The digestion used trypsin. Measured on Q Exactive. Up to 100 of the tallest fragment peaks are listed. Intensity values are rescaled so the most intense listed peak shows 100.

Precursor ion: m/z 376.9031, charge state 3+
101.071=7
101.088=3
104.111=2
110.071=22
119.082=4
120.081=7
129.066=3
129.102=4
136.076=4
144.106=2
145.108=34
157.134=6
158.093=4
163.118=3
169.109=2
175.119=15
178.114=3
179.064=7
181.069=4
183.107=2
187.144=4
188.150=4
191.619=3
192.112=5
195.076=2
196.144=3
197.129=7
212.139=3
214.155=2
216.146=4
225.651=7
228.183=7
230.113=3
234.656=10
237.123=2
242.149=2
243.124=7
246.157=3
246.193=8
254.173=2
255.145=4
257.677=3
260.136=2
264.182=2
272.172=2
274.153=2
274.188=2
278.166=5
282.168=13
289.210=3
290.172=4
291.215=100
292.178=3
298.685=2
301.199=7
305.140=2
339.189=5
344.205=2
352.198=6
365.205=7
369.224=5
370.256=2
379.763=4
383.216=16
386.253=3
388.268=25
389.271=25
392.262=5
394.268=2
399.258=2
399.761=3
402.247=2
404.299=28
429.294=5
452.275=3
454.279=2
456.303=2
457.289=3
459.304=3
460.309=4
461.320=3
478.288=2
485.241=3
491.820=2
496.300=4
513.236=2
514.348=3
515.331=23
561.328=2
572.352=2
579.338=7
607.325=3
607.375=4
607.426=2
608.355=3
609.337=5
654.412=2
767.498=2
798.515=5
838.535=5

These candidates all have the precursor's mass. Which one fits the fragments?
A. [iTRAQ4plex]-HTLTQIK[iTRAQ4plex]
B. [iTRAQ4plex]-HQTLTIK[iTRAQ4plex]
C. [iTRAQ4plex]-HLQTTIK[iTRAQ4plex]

[iTRAQ4plex]-HTLTQIK[iTRAQ4plex], labeled A. The b and y ions that match come to 6 for A, 3 for B and 3 for C.

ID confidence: high
Interpreted peaks:
* 291.215 = y1
* 404.299 = y2
* 282.168 = b1
* 383.216 = b2
* 192.112 = b2^2+
* 496.300 = b3
* 274.188 = y1-17
* 514.348 = y3-18
* 515.331 = y3-17
* 365.205 = b2-18
* 183.107 = b2-18^2+
* 478.288 = b3-18
* 579.338 = b4-18
* 290.172 = b4-18^2+
* 254.173 = a1
* 101.071 = Q immonium
* 110.071 = H immonium
* 145.108 = whole tag